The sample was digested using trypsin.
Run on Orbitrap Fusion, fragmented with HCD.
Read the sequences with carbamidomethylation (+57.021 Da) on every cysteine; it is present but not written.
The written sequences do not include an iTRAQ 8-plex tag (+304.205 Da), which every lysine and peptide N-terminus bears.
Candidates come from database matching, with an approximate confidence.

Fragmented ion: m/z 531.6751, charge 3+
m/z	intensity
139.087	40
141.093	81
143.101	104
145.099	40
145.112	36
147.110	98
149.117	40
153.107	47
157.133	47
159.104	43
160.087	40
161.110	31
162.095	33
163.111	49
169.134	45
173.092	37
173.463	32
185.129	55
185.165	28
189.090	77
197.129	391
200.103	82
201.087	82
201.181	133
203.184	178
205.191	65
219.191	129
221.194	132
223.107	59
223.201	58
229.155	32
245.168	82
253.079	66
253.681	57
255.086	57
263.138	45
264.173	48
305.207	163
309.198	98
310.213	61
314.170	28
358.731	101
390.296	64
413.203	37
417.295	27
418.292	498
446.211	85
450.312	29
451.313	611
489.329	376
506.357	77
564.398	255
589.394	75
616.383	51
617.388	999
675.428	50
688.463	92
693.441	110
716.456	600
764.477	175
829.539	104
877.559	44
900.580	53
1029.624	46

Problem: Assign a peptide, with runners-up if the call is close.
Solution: IAQVLAELK
Chance of being right: 99%
Alternative assignments: none in contention

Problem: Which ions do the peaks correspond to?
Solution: 451.31 = y1 +K, 564.40 = y2 +L, 693.44 = y3 +E, 764.48 = y4 +A, 877.56 = y5 +L, 418.29 = b1 +I, 489.33 = b2 +A, 617.39 = b3 +Q, 716.46 = b4 +V, 829.54 = b5 +L, 900.58 = b6 +A, 1029.62 = b7 +E, 675.43 = y3-H2O, 390.30 = a1, 589.39 = a3, 688.46 = a4, 173.09 = int AE-CO, 200.10 = int AQ, 201.09 = int AE, 314.17 = int LAE

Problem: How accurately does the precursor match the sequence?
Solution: Theoretical m/z 531.6780; mass error -5.5 ppm.

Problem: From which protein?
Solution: Adaptor related protein complex 1 subunit beta 1 (AP1B1, A0A4X1VDS8), residues 351 to 359 (other genes whose proteins hold it: 7).